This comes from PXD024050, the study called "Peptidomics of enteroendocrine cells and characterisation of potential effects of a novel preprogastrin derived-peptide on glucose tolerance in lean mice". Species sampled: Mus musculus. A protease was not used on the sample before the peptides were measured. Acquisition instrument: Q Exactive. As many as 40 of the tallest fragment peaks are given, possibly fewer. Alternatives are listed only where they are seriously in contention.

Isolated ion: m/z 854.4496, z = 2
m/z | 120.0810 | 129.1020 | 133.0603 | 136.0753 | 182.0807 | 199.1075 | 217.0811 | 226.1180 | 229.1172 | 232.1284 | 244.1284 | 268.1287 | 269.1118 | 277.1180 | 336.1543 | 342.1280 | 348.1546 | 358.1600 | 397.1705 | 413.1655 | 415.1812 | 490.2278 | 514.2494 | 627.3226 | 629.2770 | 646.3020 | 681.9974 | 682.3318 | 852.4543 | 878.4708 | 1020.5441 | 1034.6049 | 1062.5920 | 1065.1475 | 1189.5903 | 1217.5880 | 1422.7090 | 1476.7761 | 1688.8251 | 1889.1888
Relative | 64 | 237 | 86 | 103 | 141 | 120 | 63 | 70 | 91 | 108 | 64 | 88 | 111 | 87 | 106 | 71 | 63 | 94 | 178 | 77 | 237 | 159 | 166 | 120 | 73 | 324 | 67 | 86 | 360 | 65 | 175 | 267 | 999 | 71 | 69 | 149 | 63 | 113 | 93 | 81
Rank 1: LATPRPTDPIPTSEVN (0.90)
Modified residues: none
Formula: C74H122N20O26
Calculated mass: 1706.8839 Da
Error: +0.4 ppm
Share of listed intensity explained: 44%
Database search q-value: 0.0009
Neutral mass: 1706.885 Da
Order taken from the database: L1-T3, P4-D8, P9-I10, P11-E14
Ion assignments: y1 133.0603 | y2 232.1284 | y6 646.3020 | y13 1422.7090 | b8 852.4543 | b10 1062.5920 | b14 1476.7761 | y6-NH3 629.2770 | PTSE internal 415.1812 | PTSEV internal 514.2494